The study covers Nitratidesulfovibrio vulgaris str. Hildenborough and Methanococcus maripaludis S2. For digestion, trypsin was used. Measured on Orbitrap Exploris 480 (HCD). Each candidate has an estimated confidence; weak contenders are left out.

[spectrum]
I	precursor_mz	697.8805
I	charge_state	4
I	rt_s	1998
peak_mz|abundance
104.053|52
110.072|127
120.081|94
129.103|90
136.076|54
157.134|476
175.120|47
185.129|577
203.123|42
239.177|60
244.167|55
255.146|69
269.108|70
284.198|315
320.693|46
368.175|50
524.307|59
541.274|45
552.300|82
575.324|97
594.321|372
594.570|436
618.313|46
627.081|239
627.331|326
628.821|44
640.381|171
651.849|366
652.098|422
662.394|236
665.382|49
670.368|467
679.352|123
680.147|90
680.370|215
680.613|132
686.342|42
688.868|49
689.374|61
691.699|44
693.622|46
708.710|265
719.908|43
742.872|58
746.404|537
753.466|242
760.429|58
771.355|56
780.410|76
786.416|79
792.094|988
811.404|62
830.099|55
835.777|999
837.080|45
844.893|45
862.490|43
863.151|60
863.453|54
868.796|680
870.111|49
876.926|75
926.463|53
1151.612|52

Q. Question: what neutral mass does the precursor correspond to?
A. 2787.493 Da. Working: subtract the proton mass 1.00728 from the m/z, then multiply by 4.

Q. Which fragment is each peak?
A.
835.777: y22(3+)
792.094: y21(3+)
868.796: y23(3+)
185.129: b2
746.404: y20(3+)
157.134: a2
670.368: y18(3+)
652.098: y23(4+) 13C
651.849: y23(4+)
627.331: y22(4+) 13C
284.198: b3
708.710: y19(3+)
753.466: y7
627.081: y22(4+)
662.394: y12(2+)
640.381: y6
110.072: H immonium
679.352: b18(3+)
575.324: y15(3+)
552.300: b5
780.410: b7
269.108: int. MH
255.146: y2-NH3
524.307: a5
104.053: M immonium
368.175: int. VMH
665.382: b6
175.120: y1
693.622: p-NH3(4+)
320.693: y6(2+)
719.908: y13(2+)

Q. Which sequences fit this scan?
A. ALVMHLDGLDREDVSRLDIPTGLPR
Match confidence: 99%